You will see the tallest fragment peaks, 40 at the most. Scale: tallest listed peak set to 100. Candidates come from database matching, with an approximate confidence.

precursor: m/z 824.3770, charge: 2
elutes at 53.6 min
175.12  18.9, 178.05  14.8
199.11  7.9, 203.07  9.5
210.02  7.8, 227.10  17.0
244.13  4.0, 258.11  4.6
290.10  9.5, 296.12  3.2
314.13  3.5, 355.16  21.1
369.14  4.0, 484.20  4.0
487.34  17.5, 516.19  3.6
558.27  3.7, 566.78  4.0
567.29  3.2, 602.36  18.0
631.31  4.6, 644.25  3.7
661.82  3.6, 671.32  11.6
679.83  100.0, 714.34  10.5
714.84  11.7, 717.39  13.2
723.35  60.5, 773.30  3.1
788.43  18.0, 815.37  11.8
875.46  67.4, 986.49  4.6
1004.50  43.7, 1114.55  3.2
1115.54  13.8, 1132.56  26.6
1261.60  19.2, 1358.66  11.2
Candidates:
  SDSPEQESADDALKR [99%]
Chemical formula: C65H106N20O30; Error: +0.7 ppm; Matched intensity: 95%; Cleavages seen: 11 of 14; Source protein: Carbonic anhydrase (PA0102, Q9I730); Protein positions: 10-24; Taxon: Pseudomonas aeruginosa
Peaks accounted for: y12++ (679.83), y8 (875.46), y13++ (723.35), y9 (1004.50), y10 (1132.56), int. PEQ (355.16), y11 (1261.60), y1 (175.12), y5 (602.36), y7 (788.43), y4 (487.34), int. PE (227.10), y10-NH3 (1115.54), y6 (717.39), parent-H2O++ (815.37), y13-NH3++ (714.84), y12-NH3++ (671.32), y12 (1358.66), y13-H2O++ (714.34), b3 (290.10), b2 (203.07), int. PE-CO (199.11), y11++ (631.31), int. EQ (258.11), y9-H2O (986.49), int. PEQE (484.20), y10++ (566.78), b4-H2O (369.14), b6 (644.25), y10-NH3++ (558.27), b5 (516.19), int. SPE (314.13), int. SPE-H2O (296.12), y10-H2O (1114.55), b7 (773.30)

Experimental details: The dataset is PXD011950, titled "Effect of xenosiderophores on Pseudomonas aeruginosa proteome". The sample is from Pseudomonas aeruginosa PAO1. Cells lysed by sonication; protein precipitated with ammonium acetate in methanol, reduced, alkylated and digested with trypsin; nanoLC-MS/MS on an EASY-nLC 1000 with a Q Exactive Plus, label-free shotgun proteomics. Conditions of this sample: strain: PAO1; material: cell lysate; medium: iron-starvation medium. Digestion enzyme: trypsin.